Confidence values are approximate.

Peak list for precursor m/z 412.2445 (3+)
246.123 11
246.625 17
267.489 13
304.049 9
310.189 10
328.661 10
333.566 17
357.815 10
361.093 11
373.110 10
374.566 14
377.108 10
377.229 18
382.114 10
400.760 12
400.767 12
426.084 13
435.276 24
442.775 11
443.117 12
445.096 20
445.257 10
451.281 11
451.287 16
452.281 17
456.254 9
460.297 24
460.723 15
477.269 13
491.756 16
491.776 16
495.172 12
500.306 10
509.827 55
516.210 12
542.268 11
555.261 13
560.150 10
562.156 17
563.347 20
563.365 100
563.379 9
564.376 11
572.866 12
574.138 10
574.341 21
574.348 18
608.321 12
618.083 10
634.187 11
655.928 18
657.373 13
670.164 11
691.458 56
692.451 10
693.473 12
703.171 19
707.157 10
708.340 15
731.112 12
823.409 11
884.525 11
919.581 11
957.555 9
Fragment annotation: 435.276 -> y3 | 563.365 -> y4 | 691.458 -> y5 | 919.581 -> y7 | 460.297 -> y7(2+) | 509.827 -> y8(2+) | 574.348 -> y9(2+) | 451.287 -> y7-H2O(2+)
Putative peptide: SEVEVKKIFR - 99%
Modified residues: none
Formula: C56H95N15O16
Calculated mass: 1233.7081 Da
Explained intensity: 30%
Backbone bonds with an ion: 6 of 9
Observed mass: 1233.712 Da

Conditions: Organism: Mus musculus. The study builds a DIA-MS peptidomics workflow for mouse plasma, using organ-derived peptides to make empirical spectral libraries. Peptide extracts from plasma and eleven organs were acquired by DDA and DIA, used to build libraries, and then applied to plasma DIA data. The experiment did not involve protease digestion of the sample. The mass spectrometer used for acquisition was timsTOF HT.